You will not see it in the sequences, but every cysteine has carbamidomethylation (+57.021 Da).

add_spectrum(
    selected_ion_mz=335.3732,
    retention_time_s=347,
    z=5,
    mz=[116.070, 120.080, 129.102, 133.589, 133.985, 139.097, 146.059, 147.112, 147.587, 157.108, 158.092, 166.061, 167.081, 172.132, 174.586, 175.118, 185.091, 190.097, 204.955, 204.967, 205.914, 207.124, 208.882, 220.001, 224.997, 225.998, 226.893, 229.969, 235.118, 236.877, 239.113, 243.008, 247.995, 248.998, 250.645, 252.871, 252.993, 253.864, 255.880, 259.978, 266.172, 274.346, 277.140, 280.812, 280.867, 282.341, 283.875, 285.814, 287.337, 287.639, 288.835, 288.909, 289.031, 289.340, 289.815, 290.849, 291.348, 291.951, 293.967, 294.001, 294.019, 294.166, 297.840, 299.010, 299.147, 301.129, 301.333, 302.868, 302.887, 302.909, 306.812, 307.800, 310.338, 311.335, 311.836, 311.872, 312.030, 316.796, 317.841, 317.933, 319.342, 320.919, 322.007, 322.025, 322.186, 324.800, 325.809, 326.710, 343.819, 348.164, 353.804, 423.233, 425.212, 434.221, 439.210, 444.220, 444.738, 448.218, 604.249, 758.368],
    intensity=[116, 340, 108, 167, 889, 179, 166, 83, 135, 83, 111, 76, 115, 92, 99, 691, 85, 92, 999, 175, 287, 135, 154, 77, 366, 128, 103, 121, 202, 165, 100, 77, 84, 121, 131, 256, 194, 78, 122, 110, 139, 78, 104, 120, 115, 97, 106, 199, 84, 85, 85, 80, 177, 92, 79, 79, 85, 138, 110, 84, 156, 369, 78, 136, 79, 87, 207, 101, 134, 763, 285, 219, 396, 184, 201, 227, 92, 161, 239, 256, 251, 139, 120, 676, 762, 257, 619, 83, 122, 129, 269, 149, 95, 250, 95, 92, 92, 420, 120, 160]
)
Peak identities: F immonium (120.080) | b2²⁺ (147.587) | y1-H2O (157.108) | y1-NH3 (158.092) | y1 (175.118) | a2 (266.172) | b2-NH3 (277.140) | b2 (294.166) | b7³⁺ (299.147) | y2 (322.186) | y3 (423.233) | b7-H2O²⁺ (439.210) | b7²⁺ (448.218) | b6 (758.368)
Peptide: RHPHTEHVQQTFR (0.99)
Mods: none
Molecular formula: C72H109N27O20
Cleavages seen: 6 of 12
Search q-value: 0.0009
Order taken from the database: R1-H2, P3-E6, V8-Q10

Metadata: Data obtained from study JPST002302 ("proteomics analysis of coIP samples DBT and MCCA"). The sample derives from Mus musculus. Sample details: genotype: wild type; treatment: anti-DBT antibody pull-down. Peptides were generated by digestion with trypsin. Data were collected with HCD fragmentation on Q Exactive.